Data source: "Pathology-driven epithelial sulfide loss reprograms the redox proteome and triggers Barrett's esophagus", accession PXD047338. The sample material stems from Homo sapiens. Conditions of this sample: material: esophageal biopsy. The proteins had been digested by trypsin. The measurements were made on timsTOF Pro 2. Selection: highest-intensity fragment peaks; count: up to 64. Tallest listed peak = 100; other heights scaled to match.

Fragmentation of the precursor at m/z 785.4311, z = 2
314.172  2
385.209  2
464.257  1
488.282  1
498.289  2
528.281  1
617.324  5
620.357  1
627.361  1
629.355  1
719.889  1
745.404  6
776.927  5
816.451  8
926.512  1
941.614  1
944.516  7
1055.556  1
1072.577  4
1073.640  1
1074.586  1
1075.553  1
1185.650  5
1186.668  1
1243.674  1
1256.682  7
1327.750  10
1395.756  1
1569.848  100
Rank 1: LEAALQQAKEELAR
Match confidence: 99%
Mods: none
Molecular formula: C67H116N20O23
Precursor error: -2.9 ppm
Cleavages seen: 9 of 13
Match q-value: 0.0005
Species: Homo sapiens
Cleavage: one end was not made by the enzyme
Ions assigned:
1569.848 → parent
1327.750 → y12
816.451 → y7
944.516 → y8
1256.682 → y11
776.927 → parent-NH3++
1185.650 → y10
617.324 → y5
1072.577 → y9
385.209 → b4
314.172 → b3
498.289 → b5
926.512 → y8-H2O
1055.556 → y9-NH3
1395.756 → b13
464.257 → y8-NH3++
528.281 → y9-NH3++
488.282 → y4
719.889 → y13-H2O++